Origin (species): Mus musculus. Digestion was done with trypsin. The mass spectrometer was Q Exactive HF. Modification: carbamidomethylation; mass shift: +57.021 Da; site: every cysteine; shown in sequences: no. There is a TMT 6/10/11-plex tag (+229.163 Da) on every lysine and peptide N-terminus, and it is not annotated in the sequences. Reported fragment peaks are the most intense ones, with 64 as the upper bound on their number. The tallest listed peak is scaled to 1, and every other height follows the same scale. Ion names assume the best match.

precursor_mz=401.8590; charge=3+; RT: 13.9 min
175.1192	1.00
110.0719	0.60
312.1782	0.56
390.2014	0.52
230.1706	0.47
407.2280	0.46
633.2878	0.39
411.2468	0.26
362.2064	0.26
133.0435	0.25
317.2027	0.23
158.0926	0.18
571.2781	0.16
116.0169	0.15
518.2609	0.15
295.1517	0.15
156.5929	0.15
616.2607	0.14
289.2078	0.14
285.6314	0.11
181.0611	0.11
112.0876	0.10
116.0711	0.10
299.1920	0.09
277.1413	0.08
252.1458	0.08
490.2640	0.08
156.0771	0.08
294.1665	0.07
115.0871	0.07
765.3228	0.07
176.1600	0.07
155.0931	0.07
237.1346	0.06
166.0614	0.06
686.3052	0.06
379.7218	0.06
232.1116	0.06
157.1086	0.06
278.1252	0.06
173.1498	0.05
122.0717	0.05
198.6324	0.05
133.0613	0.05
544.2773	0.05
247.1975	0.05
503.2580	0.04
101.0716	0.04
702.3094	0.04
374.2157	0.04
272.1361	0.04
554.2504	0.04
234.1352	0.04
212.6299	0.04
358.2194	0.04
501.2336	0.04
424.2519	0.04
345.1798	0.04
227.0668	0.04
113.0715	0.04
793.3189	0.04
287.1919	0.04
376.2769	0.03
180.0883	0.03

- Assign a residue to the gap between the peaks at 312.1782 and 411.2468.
  That is a gap of 99.0686, so it matches valine (V) (residue mass 99.0684).

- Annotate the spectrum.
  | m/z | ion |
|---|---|
| 101.0716 | imm(Q) |
| 110.0719 | imm(H) |
| 112.0876 | imm(R-NH3) |
| 133.0435 | imm(C(cam)) |
| 156.5929 | y2(2+) |
| 157.1086 | y1-H2O |
| 158.0926 | y1-NH3 |
| 175.1192 | y1 |
| 230.1706 | intact tag |
| 237.1346 | internal VH |
| 294.1665 | y2-H2O |
| 295.1517 | y2-NH3 |
| 312.1782 | y2 |
| 362.2064 | a1 |
| 390.2014 | b1 |
| 411.2468 | y3 |
| 490.2640 | a2 |
| 501.2336 | b2-NH3 |
| 518.2609 | b2 |
| 554.2504 | y4-NH3 |
| 571.2781 | y4 |
| 616.2607 | b3-NH3 |
| 633.2878 | b3 |
| 686.3052 | y5 |
| 765.3228 | a4 |
| 793.3189 | b4 |

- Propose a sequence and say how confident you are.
  1) CQDCVHR [99%]

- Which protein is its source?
  Chloride channel protein 1 (Clcn1, Q64347), residues 99 to 105.

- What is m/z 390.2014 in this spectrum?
  mz=390.2014; ion=b1; description=the first residue (C), charge 1+

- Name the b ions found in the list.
  b1, b2, b3 and b4.

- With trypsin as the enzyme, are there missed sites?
  There are none.